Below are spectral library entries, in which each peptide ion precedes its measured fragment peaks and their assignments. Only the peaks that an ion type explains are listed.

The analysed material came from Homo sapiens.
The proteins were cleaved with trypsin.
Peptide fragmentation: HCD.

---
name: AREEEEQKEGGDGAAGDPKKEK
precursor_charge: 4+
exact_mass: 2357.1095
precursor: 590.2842
mz_array: [315.202, 129.102, 629.397, 744.316, 872.373, 615.273, 865.364, 404.251, 306.196, 226.155, 532.343, 708.306, 354.251, 801.447, 258.145, 147.113, 483.293, 556.255, 276.155, 872.486, 743.825, 716.322, 130.086, 844.382, 486.231, 611.389, 436.745, 738.009, 670.830, 1001.482, 427.739, 514.335, 1000.471, 743.881]
intensity_array: [1.000, 0.873, 0.602, 0.597, 0.596, 0.329, 0.299, 0.258, 0.241, 0.235, 0.191, 0.175, 0.171, 0.167, 0.161, 0.148, 0.145, 0.139, 0.137, 0.129, 0.126, 0.125, 0.123, 0.119, 0.113, 0.105, 0.101, 0.094, 0.093, 0.086, 0.084, 0.083, 0.076, 0.071]
label: ["y5++", "y1-H2O", "y5", "b6", "b7", "b5", "b17++", "y3", "y5-H2O++", "internal-PK", "y4", "b13++", "internal-PKK", "y7", "y2-H2O", "y1", "internal-PKKE", "b9-H2O++", "y2", "y8", "b14++", "a6", "y1-NH3", "a7", "b4", "y5-H2O", "y8++", "b21+++", "y14-H2O++", "b8 iso1", "y8-H2O++", "y4-H2O", "b8", "y15++"]
Confidence: very strong